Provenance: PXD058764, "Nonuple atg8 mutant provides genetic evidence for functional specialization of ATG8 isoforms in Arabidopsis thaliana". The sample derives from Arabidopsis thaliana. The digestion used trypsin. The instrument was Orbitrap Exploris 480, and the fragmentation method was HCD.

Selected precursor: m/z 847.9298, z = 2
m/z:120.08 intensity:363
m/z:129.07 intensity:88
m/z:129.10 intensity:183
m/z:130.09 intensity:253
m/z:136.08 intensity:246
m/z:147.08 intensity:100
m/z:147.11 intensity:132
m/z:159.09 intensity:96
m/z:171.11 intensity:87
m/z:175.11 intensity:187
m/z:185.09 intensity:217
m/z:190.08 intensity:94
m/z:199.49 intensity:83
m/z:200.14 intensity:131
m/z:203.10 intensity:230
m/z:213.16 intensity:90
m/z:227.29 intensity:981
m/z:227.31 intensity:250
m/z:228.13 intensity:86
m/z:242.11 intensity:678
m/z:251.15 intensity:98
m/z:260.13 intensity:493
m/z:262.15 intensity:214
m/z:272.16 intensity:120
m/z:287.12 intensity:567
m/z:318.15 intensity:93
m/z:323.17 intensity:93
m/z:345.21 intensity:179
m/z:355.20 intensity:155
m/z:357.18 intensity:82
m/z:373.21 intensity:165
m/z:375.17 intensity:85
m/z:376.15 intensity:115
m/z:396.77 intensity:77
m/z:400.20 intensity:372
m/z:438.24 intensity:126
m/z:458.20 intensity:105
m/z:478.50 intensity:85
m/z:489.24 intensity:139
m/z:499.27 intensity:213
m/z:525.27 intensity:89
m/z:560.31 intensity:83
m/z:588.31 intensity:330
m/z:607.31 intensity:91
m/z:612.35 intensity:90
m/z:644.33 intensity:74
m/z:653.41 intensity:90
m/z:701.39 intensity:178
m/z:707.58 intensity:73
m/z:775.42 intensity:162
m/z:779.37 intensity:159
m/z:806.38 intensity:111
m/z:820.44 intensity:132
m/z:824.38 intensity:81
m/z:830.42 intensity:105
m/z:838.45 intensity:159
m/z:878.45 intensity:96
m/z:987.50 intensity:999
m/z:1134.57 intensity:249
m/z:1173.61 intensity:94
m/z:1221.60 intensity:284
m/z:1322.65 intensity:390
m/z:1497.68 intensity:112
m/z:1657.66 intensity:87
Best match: TTGLTSFPDYLVLHM
Match probability: 99%
Mods: none | Molecular formula: C78H119N17O23S | Theoretical neutral mass: 1693.8385 Da | Precursor error: +3.8 ppm | Explained intensity: 59% | Bond coverage: 11 of 14 | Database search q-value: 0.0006 | Precursor neutral mass: 1693.845 Da | Residues the ladder does not order: P8-D9, H14-M15
Fragment ions: 987.50 y8+, 242.11 b3-H2O+, 287.12 y2+, 260.13 b3+, 1322.65 y11+, 400.20 y3+, 120.08 F immonium, 588.31 int. PDYLV, 1221.60 y10+, 1134.57 y9+, 136.08 Y immonium, 203.10 b2+, 185.09 b2-H2O+, 499.27 y4+, 175.11 a2+, 345.21 a4+, 701.39 int. PDYLVL, 373.21 b4+, 775.42 y6+, 355.20 b4-H2O+, 489.24 int. PDYL, 272.16 int. TGL, 376.15 int. PDY, 251.15 int. LH, 612.35 y5+, 213.16 int. LV, 171.11 int. GL